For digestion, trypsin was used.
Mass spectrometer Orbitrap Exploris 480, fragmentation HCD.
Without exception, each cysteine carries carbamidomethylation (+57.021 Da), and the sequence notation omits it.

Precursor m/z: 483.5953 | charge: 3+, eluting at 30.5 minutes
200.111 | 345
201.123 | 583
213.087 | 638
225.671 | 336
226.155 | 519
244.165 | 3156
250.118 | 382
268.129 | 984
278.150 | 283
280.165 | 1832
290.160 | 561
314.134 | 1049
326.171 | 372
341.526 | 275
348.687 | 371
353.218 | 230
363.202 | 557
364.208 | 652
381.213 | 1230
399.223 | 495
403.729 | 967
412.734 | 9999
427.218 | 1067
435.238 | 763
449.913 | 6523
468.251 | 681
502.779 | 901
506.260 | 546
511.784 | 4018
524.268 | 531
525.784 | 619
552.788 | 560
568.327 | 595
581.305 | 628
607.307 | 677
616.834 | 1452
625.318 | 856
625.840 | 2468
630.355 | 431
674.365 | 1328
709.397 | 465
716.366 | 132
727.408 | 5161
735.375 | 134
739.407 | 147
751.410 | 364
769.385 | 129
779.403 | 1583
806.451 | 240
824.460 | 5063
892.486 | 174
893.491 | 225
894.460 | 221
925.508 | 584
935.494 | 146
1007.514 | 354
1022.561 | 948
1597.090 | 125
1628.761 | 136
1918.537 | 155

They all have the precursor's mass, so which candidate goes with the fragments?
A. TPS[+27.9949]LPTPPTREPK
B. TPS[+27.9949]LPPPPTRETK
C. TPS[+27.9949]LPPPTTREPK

A = TPS[+27.9949]LPTPPTREPK.

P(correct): 0.90
Labelled peaks:
PS[+27.9949] internal 213.087
y2-H2O 226.155
y2 244.165
b3 314.134
PS[+27.9949]L internal 326.171
y6 2+ 364.208
a4 399.223
y7-H2O 2+ 403.729
y7 2+ 412.734
b4 427.218
y12 3+ 449.913
y9-H2O 2+ 502.779
b5-H2O 506.260
y9 2+ 511.784
b5 524.268
y10 2+ 568.327
PPTRE internal 581.305
b6-H2O 607.307
y11-H2O 2+ 616.834
b6 625.318
y11 2+ 625.840
y5 630.355
y12 2+ 674.365
y6-H2O 709.397
y6 727.408
y7-H2O 806.451
y7 824.460
y8 925.508
y9 1022.561